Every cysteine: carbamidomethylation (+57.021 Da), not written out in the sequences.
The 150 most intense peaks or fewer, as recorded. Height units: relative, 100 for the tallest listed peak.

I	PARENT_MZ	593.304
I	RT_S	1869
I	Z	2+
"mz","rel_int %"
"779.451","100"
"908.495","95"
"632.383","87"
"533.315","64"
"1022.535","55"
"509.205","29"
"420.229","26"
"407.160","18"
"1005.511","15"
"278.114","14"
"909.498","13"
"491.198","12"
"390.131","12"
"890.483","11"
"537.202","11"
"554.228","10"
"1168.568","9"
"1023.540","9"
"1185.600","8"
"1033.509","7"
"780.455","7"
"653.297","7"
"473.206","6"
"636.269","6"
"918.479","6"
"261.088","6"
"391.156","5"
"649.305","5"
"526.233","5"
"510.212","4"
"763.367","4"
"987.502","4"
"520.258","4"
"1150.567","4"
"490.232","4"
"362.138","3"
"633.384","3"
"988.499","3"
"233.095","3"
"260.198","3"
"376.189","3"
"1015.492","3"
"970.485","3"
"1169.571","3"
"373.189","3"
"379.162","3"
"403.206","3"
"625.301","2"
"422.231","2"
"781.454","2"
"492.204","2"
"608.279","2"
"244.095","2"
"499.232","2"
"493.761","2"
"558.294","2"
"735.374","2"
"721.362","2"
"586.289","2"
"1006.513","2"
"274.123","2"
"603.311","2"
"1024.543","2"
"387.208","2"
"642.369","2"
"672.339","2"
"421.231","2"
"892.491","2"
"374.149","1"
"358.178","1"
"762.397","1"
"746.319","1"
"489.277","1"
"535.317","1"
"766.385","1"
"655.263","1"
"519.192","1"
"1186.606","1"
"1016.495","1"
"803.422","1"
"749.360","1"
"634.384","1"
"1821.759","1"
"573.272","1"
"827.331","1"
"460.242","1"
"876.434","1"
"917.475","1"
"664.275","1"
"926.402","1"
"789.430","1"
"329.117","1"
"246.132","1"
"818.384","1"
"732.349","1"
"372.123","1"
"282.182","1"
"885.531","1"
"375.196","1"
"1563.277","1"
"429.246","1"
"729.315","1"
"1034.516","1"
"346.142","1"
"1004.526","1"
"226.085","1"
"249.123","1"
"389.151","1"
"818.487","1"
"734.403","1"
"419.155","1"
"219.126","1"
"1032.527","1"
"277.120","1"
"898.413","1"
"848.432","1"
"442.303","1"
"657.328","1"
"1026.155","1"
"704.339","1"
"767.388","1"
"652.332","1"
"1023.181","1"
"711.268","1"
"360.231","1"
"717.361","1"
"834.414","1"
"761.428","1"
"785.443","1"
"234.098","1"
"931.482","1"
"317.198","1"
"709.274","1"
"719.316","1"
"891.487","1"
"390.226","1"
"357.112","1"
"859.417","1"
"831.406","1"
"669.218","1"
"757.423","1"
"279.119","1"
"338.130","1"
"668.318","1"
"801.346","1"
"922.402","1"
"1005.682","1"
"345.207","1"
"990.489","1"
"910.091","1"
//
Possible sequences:
* YNEFVLCLK, probability 0.99
Theoretical neutral mass: 1184.5900 Da
Explained intensity: 77%
Bonds covered: 7 of 8
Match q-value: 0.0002
Protein: Cytochrome c oxidase subunit 6b-1 (AM587_10004583, W2N0S8)
Protein positions: 30-38
Observed mass: 1184.593 Da
Labelled peaks: y6+ 779.45, y7+ 908.50, y5+ 632.38, y4+ 533.32, y8+ 1022.54, y3+ 420.23, b3+ 407.16, y8-NH3+ 1005.51, b2+ 278.11, y7+ isotope 909.50, b3-NH3+ 390.13, y7-H2O+ 890.48, b4-NH3+ 537.20, b4+ 554.23, y8+ isotope 1023.54, precursor+ 1185.60, y6+ isotope 780.46, b5+ 653.30, b5-NH3+ 636.27, b2-NH3+ 261.09, a4+ 526.23, internal FVLC 520.26, internal NEFV 490.23, y5+ isotope 633.38, y2+ 260.20, internal EFV 376.19, internal VLC 373.19, a3+ 379.16, y3-NH3+ 403.21, a5+ 625.30, y6+ 2nd isotope 781.45, internal NE 244.10, y8-NH3+ isotope 1006.51, internal LC 274.12, y8+ 2nd isotope 1024.54, internal LCL 387.21, y3+ isotope 421.23, internal EFV-H2O 358.18, b6+ 766.39, precursor+ isotope 1186.61, b6-NH3+ 749.36, y5+ 2nd isotope 634.38, b7+ 926.40, y8-H2O+ 1004.53, internal NE-H2O 226.09, internal EF-CO 249.12, b3-H2O+ 389.15, internal EF 277.12, a7+ 898.41, b6+ isotope 767.39, internal FVL 360.23, y7-H2O+ isotope 891.49, y6++ 390.23, b2+ isotope 279.12

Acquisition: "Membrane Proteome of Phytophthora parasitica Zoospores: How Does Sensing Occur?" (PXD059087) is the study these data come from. The material is from Phytophthora nicotianae. The protein sample was treated with trypsin for digestion. The experiment used timsTOF Pro as its mass spectrometer.